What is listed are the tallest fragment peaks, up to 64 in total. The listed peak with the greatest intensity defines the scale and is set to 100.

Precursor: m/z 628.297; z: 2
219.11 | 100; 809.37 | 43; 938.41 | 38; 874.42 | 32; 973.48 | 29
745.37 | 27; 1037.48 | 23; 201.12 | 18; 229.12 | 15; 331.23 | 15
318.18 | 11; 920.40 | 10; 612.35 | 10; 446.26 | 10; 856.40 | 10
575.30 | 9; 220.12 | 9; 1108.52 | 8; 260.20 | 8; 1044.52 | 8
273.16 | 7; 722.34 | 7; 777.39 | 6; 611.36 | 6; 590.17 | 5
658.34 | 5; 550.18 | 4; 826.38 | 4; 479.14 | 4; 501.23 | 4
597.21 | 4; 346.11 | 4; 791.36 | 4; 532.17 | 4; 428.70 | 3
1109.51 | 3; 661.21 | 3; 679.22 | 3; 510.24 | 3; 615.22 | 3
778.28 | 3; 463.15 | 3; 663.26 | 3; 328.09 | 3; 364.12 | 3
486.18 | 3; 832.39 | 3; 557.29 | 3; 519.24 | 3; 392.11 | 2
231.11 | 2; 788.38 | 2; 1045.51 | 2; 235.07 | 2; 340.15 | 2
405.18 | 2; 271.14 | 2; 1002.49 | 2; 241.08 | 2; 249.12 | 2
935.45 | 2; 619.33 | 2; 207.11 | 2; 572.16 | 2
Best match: FAVESM[Oxidation]EDALK
Certainty: near certain
Modified residues: oxidation on M6
Molecular formula: C54H86N12O20S
Share of listed intensity explained: 64%
Bond coverage: 9 of 10
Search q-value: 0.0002
Measured neutral mass: 1254.579 Da
Annotation: 219.11 -> b2, 260.20 -> y2, 318.18 -> b3, 331.23 -> y3, 392.11 -> internal-M[Oxidation]ED, 446.26 -> y4, 463.15 -> internal-M[Oxidation]EDA, 479.14 -> internal-SM[Oxidation]ED, 510.24 -> y9-18^2+, 519.24 -> y9^2+, 557.29 -> y5-18, 575.30 -> y5, 658.34 -> y6-64, 722.34 -> y6, 745.37 -> y7-64, 791.36 -> y7-18, 809.37 -> y7, 920.40 -> y8-18, 938.41 -> y8, 973.48 -> y9-64, 1037.48 -> y9, 1044.52 -> y10-64, 1108.52 -> y10

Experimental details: Source organism: Rattus norvegicus. Proteins were digested with trypsin. For these measurements the instrument was Q Exactive HF-X.